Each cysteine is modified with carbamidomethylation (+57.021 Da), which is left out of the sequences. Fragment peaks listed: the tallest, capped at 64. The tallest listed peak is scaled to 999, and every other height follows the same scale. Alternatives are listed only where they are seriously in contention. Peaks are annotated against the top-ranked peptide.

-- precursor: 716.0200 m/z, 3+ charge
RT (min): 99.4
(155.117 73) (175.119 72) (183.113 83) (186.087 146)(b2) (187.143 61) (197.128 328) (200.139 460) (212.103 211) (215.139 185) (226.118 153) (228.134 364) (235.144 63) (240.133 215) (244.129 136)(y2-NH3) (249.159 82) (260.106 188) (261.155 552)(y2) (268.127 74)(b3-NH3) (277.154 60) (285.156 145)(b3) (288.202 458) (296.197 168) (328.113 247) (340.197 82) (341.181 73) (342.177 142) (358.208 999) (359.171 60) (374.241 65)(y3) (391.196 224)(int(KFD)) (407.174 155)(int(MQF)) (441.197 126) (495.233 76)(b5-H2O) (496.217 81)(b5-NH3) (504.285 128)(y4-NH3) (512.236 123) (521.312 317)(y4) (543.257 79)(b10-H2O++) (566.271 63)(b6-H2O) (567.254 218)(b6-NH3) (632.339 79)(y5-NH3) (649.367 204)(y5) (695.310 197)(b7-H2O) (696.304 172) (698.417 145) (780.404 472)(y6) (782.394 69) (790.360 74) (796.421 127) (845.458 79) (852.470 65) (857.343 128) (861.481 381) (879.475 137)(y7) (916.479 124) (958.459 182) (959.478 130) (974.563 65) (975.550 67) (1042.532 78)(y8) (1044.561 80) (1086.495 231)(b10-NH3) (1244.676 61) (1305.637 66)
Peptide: QGVNNAEKFDYVMQFLNK with an M+1 precursor (0.90)
Mods: none
Calculated monoisotopic mass: 2144.0361 Da
Protein: Glutaminase kidney isoform, mitochondrial (GLS, O94925)
Protein positions: 347-364
Organism: Homo sapiens
Observed mass: 2145.038 Da (M+1 peak)

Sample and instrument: The sample originates from Homo sapiens. Sample conditions: material: cultured cells; fraction: HILIC fraction 13. The peptides result from digestion with trypsin. Fragmentation = HCD.